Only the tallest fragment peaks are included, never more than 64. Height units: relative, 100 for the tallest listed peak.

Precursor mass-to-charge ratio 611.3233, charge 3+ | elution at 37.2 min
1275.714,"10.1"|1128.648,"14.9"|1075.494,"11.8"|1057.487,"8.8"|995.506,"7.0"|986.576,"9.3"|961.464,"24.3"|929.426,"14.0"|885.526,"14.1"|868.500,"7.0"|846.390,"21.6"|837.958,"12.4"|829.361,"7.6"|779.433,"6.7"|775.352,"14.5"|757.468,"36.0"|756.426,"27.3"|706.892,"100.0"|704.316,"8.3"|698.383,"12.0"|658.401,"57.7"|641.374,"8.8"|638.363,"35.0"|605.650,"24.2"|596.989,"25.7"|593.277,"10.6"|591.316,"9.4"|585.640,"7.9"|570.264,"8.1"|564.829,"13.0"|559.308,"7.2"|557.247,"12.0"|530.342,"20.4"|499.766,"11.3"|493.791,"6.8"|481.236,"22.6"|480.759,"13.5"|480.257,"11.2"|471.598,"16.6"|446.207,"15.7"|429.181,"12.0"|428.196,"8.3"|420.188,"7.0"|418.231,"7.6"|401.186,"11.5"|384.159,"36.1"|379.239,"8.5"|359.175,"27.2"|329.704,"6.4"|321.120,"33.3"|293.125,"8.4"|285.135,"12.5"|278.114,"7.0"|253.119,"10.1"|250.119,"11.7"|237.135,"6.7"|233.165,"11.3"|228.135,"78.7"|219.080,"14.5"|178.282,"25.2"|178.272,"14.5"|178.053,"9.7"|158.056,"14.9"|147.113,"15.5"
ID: [Carbamyl]-NYVHFAATQVQNRIK
Reliability: 0.90
Mods: carbamylation on the N-terminus | Chemical formula: C81H126N26O23 | Calculated mass: 1830.9489 Da | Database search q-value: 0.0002 | Residues whose order the peaks leave open: N12-I14
What each peak is: {"y(1)": 147.11, "y(4)": 530.34, "y(5)": 658.40, "y(5)(2+)": 329.70, "y(6)": 757.47, "y(6)(2+)": 379.24, "y(7)": 885.53, "y(8)": 986.58, "y(8)(2+)": 493.79, "y(10)": 1128.65, "y(10)(2+)": 564.83, "y(11)": 1275.71, "y(11)(2+)": 638.36, "y(12)(2+)": 706.89, "y(12)(3+)": 471.60, "y(13)(2+)": 756.43, "y(14)(2+)": 837.96, "b(1)": 158.06, "b(2)": 321.12, "b(3)": 420.19, "b(4)": 557.25, "b(5)": 704.32, "b(6)": 775.35, "b(7)": 846.39, "b(9)": 1075.49, "y(5)-NH3": 641.37, "y(7)-NH3": 868.50, "y(12)-NH3(2+)": 698.38, "b(7)-NH3": 829.36, "b(8)-H2O": 929.43, "b(9)-H2O": 1057.49, "a(2)": 293.13, "precursor-NH3(3+)": 605.65, "internal QV": 228.14, "internal VH": 237.14, "internal HF": 285.14}

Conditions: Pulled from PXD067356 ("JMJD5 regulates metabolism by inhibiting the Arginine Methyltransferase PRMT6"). Species listed for the study: Homo sapiens and Mus musculus. Sample conditions: genotype: JMJD5 wild type. Digestion was done with trypsin. Acquired on Orbitrap Fusion Lumos with HCD.